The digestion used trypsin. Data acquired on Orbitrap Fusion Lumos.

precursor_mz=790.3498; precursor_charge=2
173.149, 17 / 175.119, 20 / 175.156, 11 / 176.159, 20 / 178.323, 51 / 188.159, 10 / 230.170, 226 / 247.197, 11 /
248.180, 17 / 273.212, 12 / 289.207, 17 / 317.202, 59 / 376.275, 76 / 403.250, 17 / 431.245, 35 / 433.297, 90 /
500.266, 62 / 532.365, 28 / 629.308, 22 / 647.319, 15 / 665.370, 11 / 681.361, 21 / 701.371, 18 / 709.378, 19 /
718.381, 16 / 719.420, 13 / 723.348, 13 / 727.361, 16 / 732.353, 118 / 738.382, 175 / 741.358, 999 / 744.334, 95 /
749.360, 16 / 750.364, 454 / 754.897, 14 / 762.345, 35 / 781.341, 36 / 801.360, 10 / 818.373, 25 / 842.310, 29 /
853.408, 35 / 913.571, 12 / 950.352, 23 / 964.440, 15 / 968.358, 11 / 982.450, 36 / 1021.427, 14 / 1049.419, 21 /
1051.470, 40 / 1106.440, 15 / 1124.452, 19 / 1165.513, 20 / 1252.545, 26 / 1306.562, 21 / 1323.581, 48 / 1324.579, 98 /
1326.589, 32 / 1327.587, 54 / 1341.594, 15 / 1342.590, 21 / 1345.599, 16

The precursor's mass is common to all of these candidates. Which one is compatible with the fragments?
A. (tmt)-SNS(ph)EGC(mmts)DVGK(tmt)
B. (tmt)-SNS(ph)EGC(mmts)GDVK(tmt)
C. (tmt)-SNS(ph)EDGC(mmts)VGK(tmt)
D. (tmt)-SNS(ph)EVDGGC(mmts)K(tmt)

C.

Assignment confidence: firm, 99%
Assignments:
m/z 230.170: cleaved tag
m/z 289.207: a1
m/z 317.202: b1
m/z 376.275: y1
m/z 403.250: a2
m/z 431.245: b2
m/z 433.297: y2
m/z 500.266: b3-98
m/z 532.365: y3
m/z 629.308: b4-98
m/z 681.361: y4
m/z 738.382: y5
m/z 741.358: prec-98^2+
m/z 744.334: b5-98
m/z 781.341: prec-18^2+
m/z 801.360: b6-98
m/z 842.310: b5
m/z 853.408: y6
m/z 950.352: b7-98
m/z 964.440: y7-18
m/z 982.450: y7
m/z 1049.419: b8-98
m/z 1051.470: y8-98
m/z 1106.440: b9-98
m/z 1165.513: y9-98